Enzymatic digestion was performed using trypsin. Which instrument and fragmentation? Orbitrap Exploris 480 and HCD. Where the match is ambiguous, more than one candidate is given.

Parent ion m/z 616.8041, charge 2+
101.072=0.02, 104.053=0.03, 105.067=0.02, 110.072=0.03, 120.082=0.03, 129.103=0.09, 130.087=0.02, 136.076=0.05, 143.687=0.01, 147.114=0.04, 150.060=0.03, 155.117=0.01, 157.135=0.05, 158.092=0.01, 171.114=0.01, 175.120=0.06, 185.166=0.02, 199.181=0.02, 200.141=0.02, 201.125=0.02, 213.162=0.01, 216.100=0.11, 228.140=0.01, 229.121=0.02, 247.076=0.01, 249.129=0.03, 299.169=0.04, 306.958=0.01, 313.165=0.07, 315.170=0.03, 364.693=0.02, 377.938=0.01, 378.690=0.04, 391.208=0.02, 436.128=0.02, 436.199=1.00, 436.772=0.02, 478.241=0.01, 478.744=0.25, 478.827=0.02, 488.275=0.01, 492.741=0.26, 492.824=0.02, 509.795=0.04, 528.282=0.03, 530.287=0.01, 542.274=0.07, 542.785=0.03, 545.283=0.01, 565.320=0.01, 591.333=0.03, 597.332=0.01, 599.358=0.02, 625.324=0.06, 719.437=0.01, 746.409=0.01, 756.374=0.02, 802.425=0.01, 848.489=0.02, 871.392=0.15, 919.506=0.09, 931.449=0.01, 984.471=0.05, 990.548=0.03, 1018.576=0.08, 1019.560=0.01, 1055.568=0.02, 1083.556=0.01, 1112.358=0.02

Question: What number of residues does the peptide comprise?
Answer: A total of 10 residues.

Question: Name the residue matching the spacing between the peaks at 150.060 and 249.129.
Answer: Measured gap 99.069 versus residue mass 99.068: a match to valine (V).

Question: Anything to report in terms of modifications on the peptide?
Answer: No, none to report.

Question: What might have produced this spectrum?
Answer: ARYPHMDIVM
Confidence: 0.98
Also possible: none close

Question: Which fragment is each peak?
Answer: 104.053 = Imm-M; 110.072 = Imm-H; 136.076 = Imm-Y; 150.060 = y1; 185.166 = internal-IV-28; 201.125 = internal-DI-28; 213.162 = internal-IV; 229.121 = internal-DI; 247.076 = internal-MD; 249.129 = y2; 313.165 = b5^2; 378.690 = b6^2; 391.208 = b3; 436.199 = b7^2; 492.741 = b8^2; 542.274 = b9^2; 597.332 = a5; 625.324 = b5; 756.374 = b6; 871.392 = b7; 984.471 = b8; 1083.556 = b9

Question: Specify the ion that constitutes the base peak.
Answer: The peak at m/z 436.199 belongs to b7^2, i.e. the first 7 residues (ARYPHMD), charge 2+.